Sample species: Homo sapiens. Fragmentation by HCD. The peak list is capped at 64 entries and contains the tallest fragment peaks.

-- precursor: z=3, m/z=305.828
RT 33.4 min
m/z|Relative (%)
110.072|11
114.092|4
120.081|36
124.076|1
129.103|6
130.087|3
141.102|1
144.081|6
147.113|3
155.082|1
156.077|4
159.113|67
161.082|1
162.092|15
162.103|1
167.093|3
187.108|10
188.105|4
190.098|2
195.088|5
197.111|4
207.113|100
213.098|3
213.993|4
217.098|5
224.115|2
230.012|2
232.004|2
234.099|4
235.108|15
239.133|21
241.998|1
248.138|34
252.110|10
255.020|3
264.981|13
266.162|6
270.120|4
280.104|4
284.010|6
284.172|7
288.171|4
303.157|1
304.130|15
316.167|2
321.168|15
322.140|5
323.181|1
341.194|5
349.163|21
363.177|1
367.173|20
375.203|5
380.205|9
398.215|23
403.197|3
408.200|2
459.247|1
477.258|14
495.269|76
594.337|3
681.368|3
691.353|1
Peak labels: y1 = 147.113; y2 = 284.172; y3 = 341.194; y4 = 398.215; y5 = 495.269; y5++ = 248.138; y6 = 594.337; y7 = 681.368; b2 = 235.108; b3 = 322.140; y1-H2O = 129.103; y1-NH3 = 130.087; y2-H2O = 266.162; y3-H2O = 323.181; y4-H2O = 380.205; b2-H2O = 217.098; b3-H2O = 304.130; b4-H2O = 403.197; a2 = 207.113; internal PG = 155.082; internal SV-CO = 159.113; internal GH-CO = 167.093; internal SV = 187.108; internal GH = 195.088; internal GGH = 252.110; internal PGGH = 349.163; imm. H = 110.072; imm. F = 120.081
Call: SFSVPGGHK (99%)
Calculated mass: 914.4610 Da
Share of listed intensity explained: 73%
Bonds covered: 7 of 8
Protein's organism: Homo sapiens
Neutral mass: 914.462 Da
Residues whose order the peaks leave open: S1-F2